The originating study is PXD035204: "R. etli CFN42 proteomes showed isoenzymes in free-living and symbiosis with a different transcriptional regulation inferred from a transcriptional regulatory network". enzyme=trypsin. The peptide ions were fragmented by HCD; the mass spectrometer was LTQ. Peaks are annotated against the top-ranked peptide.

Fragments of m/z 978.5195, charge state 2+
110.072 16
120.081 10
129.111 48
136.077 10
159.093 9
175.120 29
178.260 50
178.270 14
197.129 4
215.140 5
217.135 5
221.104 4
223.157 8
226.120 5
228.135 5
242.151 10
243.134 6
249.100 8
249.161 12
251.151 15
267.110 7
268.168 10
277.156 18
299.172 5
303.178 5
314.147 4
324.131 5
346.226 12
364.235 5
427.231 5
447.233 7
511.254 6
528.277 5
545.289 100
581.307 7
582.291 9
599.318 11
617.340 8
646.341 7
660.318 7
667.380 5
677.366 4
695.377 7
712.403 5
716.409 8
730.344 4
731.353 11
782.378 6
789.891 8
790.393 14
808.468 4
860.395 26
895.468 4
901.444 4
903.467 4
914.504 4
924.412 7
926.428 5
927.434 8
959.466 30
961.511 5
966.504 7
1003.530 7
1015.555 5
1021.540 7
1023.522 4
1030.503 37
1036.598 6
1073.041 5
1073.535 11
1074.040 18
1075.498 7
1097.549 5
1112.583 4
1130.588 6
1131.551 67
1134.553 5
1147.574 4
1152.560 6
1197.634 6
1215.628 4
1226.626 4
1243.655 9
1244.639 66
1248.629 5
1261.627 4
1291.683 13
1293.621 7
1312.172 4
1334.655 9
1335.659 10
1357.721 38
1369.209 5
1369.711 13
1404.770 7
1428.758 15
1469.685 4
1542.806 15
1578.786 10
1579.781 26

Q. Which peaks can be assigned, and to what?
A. 175.120 y1 | 545.289 y4 | 660.318 y5 | 731.353 y6 | 860.395 y7 | 959.466 y8 | 1030.503 y9 | 1131.551 y10 | 1244.639 y11 | 1357.721 y12 | 1428.758 y13 | 1542.806 y14 | 528.277 b5 | 599.318 b6 | 712.403 b7 | 1226.626 y11-H2O | 268.168 b3-H2O | 511.254 b5-NH3 | 581.307 b6-H2O | 582.291 b6-NH3 | 695.377 b7-NH3 | 808.468 b8-NH3 | 197.129 internal-TL-H2O | 215.140 internal-TL | 242.151 internal-LQ | 299.172 internal-NAL | 314.147 internal-QNA | 427.231 internal-LQNA

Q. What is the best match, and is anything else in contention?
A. ATLQNALLTAVEADPLC(+57.02)R - high, 99%

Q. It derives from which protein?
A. Salicylate hydroxylase protein (nah, Q2K900), residues 108 to 125.

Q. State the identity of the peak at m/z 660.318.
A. m/z 660.318 is labelled y5, which refers to the last 5 residues (DPLCR), charge 1+.